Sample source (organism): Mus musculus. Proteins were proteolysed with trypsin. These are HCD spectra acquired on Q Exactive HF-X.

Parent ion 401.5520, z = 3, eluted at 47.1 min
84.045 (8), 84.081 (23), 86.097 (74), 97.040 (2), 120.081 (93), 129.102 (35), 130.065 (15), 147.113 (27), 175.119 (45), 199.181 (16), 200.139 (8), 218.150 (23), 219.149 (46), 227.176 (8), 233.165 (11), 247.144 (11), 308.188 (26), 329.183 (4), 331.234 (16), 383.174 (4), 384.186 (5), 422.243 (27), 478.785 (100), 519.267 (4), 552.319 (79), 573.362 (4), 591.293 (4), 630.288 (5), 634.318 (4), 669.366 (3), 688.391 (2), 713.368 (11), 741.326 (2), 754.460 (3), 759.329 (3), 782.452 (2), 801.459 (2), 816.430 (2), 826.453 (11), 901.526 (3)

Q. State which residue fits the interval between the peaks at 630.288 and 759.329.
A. Spacing 129.041 -> glutamate (E), residue mass 129.043.

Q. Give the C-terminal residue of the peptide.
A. Lysine, symbol K.

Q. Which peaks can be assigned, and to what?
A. 147.113 is y1 | 218.150 is y2 | 331.234 is y3 | 573.362 is y5 | 688.391 is y6 | 200.139 is b2 | 329.183 is b3 | 630.288 is b5 | 759.329 is b6 | 129.102 is y1-H2O | 741.326 is b6-H2O | 84.045 is Imm-E-H2O | 84.081 is Imm-K-NH3 | 86.097 is Imm-L/I

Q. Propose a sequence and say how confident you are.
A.
1. AKEWDELLAK (99%)

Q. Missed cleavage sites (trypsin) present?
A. The missed-cleavage count is 1, with no cut after K2.